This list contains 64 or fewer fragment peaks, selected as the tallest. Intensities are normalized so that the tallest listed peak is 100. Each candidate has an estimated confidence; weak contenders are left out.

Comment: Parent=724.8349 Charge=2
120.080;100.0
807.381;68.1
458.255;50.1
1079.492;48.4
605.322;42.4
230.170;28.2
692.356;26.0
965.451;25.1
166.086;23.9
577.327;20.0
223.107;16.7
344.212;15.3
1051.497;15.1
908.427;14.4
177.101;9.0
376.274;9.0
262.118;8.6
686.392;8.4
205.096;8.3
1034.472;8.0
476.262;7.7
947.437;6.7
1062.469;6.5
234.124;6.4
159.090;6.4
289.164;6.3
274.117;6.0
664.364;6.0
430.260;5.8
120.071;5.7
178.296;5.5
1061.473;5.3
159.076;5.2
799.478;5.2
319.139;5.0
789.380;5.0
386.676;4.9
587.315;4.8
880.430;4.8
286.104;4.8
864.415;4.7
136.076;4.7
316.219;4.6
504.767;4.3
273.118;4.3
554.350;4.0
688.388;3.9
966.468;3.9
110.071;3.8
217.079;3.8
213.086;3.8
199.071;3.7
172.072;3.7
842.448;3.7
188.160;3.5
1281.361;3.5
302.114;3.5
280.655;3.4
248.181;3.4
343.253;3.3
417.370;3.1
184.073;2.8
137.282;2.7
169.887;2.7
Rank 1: (+229.16)-NNFSDTGNFGF, probability 0.99
Modified residues: a TMT 6/10/11-plex tag on the N-terminus | Calculated mass: 1447.6571 Da | Mass error: -1.3 ppm | Bond coverage: 10 of 10 | Source protein: Large ribosomal subunit protein uL5 (RPL11, P62913) | Precursor neutral mass: 1447.655 Da | Termini: one end was not made by the enzyme
Peak labels: 166.09 [y1], 223.11 [y2], 344.21 [b1], 458.26 [b2], 605.32 [b3], 692.36 [b4], 807.38 [b5], 908.43 [b6], 965.45 [b7], 1079.49 [b8], 205.10 [y2-H2O], 587.32 [b3-H2O], 947.44 [b7-H2O], 1061.47 [b8-H2O], 1062.47 [b8-NH3], 316.22 [a1], 430.26 [a2], 577.33 [a3], 664.36 [a4], 880.43 [a6], 1051.50 [a8], 159.08 [int. TG], 172.07 [int. GN], 199.07 [int. DT-H2O], 217.08 [int. DT], 234.12 [int. NF-CO], 262.12 [int. NF], 273.12 [int. TGN], 319.14 [int. GNF], 120.08 [Imm-F], 230.17 [intact tag]

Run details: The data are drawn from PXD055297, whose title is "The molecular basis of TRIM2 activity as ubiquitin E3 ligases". Species in the dataset: Homo sapiens and Mus musculus. Proteolysis: trypsin. Ions fragmented via HCD.